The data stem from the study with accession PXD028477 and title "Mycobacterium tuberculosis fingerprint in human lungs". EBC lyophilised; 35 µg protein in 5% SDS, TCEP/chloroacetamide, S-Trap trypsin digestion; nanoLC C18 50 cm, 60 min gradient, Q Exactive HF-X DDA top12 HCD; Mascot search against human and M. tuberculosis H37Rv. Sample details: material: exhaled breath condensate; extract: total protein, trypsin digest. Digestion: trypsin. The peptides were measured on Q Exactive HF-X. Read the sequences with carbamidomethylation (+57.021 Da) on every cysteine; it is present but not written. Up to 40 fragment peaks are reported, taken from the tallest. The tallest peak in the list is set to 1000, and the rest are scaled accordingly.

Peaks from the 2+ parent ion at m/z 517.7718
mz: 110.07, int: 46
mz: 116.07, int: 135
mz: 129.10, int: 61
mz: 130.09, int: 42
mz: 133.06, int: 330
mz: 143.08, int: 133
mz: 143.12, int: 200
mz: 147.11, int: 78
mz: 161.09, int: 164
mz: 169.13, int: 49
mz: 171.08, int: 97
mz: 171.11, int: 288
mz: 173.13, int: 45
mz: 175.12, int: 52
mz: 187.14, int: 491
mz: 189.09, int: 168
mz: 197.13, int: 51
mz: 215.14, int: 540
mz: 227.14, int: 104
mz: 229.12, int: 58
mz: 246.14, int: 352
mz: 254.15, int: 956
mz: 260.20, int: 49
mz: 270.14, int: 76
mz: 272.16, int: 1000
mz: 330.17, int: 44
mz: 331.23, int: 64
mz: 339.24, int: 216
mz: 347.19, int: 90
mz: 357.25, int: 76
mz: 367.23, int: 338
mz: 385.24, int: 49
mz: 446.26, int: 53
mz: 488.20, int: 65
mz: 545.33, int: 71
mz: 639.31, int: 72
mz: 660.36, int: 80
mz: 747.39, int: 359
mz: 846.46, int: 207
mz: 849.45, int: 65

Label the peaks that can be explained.
147.11,y1
260.20,y2
331.23,y3
446.26,y4
545.33,y5
660.36,y6
747.39,y7
846.46,y8
189.09,b2
129.10,y1-H2O
130.09,y1-NH3
171.08,b2-H2O
270.14,b3-H2O
161.09,a2

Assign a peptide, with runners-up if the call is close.
STVSDVDALK (confidence 0.99)